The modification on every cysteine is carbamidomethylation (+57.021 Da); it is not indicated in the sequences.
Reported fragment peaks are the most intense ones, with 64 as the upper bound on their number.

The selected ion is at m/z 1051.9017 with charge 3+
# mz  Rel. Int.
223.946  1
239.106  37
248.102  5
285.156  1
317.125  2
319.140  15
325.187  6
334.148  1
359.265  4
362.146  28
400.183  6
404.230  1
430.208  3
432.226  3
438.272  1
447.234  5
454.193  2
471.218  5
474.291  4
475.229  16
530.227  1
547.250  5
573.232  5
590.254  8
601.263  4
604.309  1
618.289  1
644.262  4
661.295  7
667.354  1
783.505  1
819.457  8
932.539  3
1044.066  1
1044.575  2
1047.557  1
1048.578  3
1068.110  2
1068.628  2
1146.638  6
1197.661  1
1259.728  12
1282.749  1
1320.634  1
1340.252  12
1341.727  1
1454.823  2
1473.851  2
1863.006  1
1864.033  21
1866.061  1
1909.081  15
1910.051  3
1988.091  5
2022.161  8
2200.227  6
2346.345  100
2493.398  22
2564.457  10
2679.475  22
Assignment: (carb)-FGNIDAFPNLLGGGLAVKEEREPLVDVIK (0.80)
Precursor neutral mass: 3152.683 Da
Annotated peaks:
2346.345,y22+
362.146,b3+
2493.398,y23+
2679.475,y25+
475.229,b4+
1909.081,y18+
1340.252,y25++
2564.457,y24+
590.254,b5+
2022.161,y19+
661.295,b6+
400.183,int(GNID)
325.187,int(PNL)
573.232,b5-NH3+
248.102,b2+
447.234,a4+
359.265,y3+
644.262,b6-NH3+
474.291,y4+
430.208,int(AFPN)
1454.823,y12+
1068.628,y9+
1068.110,y20++
438.272,int(PNLL)
783.505,y7+
1197.661,y10+
334.148,a3+
285.156,int(GNI)
1282.749,y24++

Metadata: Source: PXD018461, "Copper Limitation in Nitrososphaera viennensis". This sample is of Nitrososphaera viennensis EN76 origin. Biomass filtered, bead-beating lysis, TRIzol protein extraction, methanol/acetone wash, in-solution Lys-C/trypsin digestion, desalting; 0.5 µg peptides on EASY-Spray C18, label-free DDA HCD on Q Exactive Plus. Conditions of this sample: strain: EN76; material: cells; treatment: copper limitation (TETA chelator); time: 13 days; extract: TRIzol protein extract. Digest: trypsin. Note that the instrument was Q Exactive Plus. Peaks come from MaxQuant's processed lists, in which most multiply charged fragments are given as 1+.